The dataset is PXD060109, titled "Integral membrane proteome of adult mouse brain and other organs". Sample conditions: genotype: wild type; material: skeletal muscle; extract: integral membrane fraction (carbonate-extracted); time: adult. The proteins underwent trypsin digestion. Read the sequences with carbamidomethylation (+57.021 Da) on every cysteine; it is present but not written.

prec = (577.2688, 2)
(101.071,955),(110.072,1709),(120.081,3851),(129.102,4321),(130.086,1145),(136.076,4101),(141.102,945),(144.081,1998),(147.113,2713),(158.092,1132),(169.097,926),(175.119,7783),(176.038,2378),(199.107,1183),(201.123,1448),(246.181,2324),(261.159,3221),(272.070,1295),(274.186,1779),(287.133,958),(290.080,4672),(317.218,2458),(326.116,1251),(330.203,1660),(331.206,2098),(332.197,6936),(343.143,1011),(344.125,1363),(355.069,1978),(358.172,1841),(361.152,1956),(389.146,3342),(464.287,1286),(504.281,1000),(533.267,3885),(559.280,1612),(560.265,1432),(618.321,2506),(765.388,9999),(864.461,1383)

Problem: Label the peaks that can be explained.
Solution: 120.081 = F immonium; 158.092 = y1-NH3; 175.119 = y1; 176.038 = b1; 272.070 = b2-H2O; 274.186 = y2; 290.080 = b2; 361.152 = a3; 389.146 = b3; 504.281 = y4; 618.321 = y5; 765.388 = y6; 864.461 = y7

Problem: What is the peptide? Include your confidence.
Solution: (+27.99)-M(+15.99)NVFNTEVR
Probability correct: 90%

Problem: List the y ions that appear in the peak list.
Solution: y1, y2, y4, y5, y6 and y7.

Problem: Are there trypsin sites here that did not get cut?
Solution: Missed sites: 0.

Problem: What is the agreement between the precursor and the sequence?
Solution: The calculated value is m/z 577.2690, and the resulting error is -0.3 ppm.